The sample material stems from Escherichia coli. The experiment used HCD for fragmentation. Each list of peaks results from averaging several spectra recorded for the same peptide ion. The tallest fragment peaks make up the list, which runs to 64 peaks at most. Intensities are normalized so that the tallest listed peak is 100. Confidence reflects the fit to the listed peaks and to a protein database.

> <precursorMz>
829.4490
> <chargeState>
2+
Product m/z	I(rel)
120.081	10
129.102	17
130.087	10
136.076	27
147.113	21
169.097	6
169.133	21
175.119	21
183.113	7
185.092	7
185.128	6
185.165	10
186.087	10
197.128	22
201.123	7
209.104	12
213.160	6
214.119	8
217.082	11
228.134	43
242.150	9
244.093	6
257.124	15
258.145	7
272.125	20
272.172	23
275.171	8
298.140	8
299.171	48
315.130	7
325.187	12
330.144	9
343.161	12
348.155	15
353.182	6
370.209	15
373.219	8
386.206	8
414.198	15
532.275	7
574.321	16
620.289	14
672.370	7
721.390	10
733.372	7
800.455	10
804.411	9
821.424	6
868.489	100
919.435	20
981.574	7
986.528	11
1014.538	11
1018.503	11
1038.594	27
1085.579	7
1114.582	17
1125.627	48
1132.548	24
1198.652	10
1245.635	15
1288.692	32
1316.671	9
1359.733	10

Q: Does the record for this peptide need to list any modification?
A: No, nothing to report.

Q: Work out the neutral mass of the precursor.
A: Result 1656.883 Da; calc: (m/z − 1.00728) × 2.

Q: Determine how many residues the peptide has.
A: 16 residues long.

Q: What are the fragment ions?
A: 175.119 y1 +R, 272.172 y2 +P, 373.219 y3 +T, 672.370 y6 +AEV, 868.489 y8 +PV, 981.574 y9 +L, 1038.594 y10 +G, 1125.627 y11 +S, 1288.692 y12 +Y, 1359.733 y13 +A, 228.134 b2 +LN, 299.171 b3 +A, 370.209 b4 +A, 986.528 b10, 353.182 b4-NH3, 169.133 int. PV-CO, 183.113 int. VT-H2O, 186.087 int. NA, 197.128 int. PV, 201.123 int. VT, 257.124 int. NAA, 258.145 int. SGL, 136.076 immonium Y

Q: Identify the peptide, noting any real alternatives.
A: LNAAYSGLPVAEVTPR (confident)

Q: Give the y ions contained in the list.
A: y1, y2, y3, y6, y8, y9, y10, y11, y12 and y13.

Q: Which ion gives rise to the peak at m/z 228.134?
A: It is b2 at m/z 228.134: the first 2 residues (LN), charge 1+.

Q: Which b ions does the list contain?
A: b2, b3, b4 and b10.